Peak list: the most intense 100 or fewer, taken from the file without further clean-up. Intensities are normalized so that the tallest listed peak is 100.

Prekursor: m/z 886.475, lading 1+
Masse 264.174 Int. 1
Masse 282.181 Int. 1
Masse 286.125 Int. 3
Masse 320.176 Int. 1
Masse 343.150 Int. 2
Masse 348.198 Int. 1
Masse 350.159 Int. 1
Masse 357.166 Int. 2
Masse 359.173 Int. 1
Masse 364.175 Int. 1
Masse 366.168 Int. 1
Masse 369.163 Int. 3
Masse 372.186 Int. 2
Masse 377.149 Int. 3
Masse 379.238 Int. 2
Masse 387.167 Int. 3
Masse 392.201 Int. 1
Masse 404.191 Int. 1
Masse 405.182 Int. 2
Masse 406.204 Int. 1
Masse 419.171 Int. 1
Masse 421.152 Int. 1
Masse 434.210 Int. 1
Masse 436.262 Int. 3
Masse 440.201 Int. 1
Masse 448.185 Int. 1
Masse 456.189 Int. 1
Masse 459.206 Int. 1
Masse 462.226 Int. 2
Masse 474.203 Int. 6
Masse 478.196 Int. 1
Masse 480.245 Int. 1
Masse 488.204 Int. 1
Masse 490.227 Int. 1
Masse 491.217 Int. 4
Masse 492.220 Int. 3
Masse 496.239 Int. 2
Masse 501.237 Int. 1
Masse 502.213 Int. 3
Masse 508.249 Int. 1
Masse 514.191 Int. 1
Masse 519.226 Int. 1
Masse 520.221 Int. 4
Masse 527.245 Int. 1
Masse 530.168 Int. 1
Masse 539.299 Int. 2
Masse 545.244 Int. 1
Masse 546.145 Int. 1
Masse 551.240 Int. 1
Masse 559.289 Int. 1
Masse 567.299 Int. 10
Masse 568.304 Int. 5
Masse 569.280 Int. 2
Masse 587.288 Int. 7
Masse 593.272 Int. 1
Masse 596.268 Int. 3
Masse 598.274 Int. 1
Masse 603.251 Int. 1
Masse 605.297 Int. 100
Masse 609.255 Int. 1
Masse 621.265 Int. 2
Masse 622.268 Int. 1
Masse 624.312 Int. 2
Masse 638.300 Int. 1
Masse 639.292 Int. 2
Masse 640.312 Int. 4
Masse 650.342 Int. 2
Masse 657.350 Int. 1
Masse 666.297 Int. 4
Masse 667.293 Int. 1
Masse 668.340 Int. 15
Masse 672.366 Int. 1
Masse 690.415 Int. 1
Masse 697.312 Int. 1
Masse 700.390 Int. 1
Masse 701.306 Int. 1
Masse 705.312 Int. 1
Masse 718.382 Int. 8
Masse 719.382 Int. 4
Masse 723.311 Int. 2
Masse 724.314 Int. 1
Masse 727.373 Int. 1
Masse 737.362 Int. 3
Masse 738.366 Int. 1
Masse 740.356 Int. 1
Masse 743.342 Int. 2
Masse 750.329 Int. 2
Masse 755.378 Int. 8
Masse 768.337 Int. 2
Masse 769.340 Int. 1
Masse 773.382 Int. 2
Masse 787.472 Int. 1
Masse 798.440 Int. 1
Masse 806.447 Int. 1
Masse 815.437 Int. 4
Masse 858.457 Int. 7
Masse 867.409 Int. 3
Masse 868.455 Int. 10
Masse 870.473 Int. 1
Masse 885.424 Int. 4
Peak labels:
282.181 → b3
286.125 → PGM internal
320.176 → y3
377.149 → GMTS internal
379.238 → b4
387.167 → PGMT internal
436.262 → b5
474.203 → PGMTS internal
490.227 → y5-H2O
508.249 → y5
539.299 → a6
567.299 → b6
568.304 → b6 M+1
587.288 → y6-H2O
605.297 → y6
650.342 → b7-H2O
668.340 → b7
718.382 → y7
719.382 → y7 M+1
727.373 → a8
737.362 → b8-H2O
738.366 → b8-H2O M+1
755.378 → b8
815.437 → y8
868.455 → precursor-H2O
Sequence: APLPGMTSL
Match confidence: secure
PTMs: none
Elemental formula: C39H67N9O12S
Calculated monoisotopic mass: 885.4630 Da
Intensity explained: 63%
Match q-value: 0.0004
Protein match: Nuclear transcription factor Y subunit gamma (NFYC, Q13952)
Protein positions: 404-412
Taxon: Homo sapiens

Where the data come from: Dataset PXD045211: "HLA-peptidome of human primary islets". Species of origin: Homo sapiens. Sample conditions: material: pancreatic islets; clinical group: non-diabetic donor; treatment: none (untreated); extract: HLA class I-bound peptides (W6/32 immunoprecipitation). These are peptides measured without any protease digest. MS used: timsTOF SCP.